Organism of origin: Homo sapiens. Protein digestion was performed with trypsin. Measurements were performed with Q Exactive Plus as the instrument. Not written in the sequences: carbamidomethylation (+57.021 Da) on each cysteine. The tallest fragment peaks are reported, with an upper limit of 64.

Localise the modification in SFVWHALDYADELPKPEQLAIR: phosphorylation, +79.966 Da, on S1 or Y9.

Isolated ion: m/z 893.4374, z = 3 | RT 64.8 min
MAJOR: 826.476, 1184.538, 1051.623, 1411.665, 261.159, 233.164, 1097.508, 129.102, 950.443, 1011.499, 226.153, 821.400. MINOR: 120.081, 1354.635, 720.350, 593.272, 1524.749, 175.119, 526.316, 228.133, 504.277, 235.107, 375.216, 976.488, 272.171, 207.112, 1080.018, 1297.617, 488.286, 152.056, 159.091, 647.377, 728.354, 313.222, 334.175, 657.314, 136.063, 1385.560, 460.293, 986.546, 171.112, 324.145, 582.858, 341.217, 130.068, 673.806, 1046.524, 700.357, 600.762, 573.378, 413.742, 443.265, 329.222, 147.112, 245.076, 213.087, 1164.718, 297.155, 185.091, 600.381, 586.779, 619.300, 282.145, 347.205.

b2 at 235.107, y17^2 at 1011.499 and y18^2 at 1080.018 will fit Y9 but will not fit S1. The site of modification is Y9; the peptide is SFVWHALDY(ph)ADELPKPEQLAIR.

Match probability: 0.99
Ions assigned: [(120.081, "imm F"), (159.091, "imm W"), (175.119, "y1"), (207.112, "a2"), (235.107, "b2"), (334.175, "b3"), (413.742, "y7^2"), (526.316, "y9^2"), (582.858, "y10^2"), (600.381, "y5"), (647.377, "y11^2"), (657.314, "b5"), (700.357, "a6"), (728.354, "b6"), (826.476, "y7"), (1011.499, "y17^2"), (1051.623, "y9"), (1080.018, "y18^2"), (1164.718, "y10"), (1385.560, "b11")]